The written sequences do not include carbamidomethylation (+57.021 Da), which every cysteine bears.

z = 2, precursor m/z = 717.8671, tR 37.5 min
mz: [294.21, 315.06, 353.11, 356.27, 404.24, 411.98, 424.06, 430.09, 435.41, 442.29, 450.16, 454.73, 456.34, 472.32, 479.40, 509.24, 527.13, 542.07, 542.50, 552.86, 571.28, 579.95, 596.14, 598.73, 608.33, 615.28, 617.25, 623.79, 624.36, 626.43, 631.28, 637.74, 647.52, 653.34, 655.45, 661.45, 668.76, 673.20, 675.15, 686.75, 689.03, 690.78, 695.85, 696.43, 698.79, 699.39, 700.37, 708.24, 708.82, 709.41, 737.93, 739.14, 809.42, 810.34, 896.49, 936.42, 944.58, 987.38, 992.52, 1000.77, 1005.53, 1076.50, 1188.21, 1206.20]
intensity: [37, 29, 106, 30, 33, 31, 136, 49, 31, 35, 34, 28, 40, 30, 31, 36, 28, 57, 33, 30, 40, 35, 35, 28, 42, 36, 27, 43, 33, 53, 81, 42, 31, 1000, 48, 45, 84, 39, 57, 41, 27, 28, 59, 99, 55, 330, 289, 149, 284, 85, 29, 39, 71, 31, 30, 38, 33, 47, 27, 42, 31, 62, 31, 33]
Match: EGGSPVVLHEAPSR
Match confidence: confident
Calculated monoisotopic mass: 1433.7263 Da | Precursor mass error: -4.6 ppm | Bond coverage: 7 of 13 | Source protein: Uncharacterized protein (AB1Y20_013471, A0AB34IHX3) | Protein positions: 160-173 | Order not fixed by the main ion series: G2-V6, H9-E10, P12-S13
Fragment annotation:
- 430.09: y4
- 509.24: b6-18
- 527.13: b6
- 608.33: b7-18
- 626.43: b7
- 631.28: b13(2+)
- 653.34: y13(2+)
- 696.43: y6
- 708.82: prec-18(2+)
- 809.42: y7
- 810.34: y7+i
- 987.38: b10-18
- 1005.53: b10
- 1076.50: b11

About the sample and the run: The sample analysed here came from Prymnesium parvum. Sample details: strain: 12B1; material: lyophilized cell pellet; extract: tryptic peptides (urea/SDS lysate). Protein digestion was performed with trypsin. Setup: Orbitrap Fusion, CID. Fragment m/z values are accurate only to about 0.5.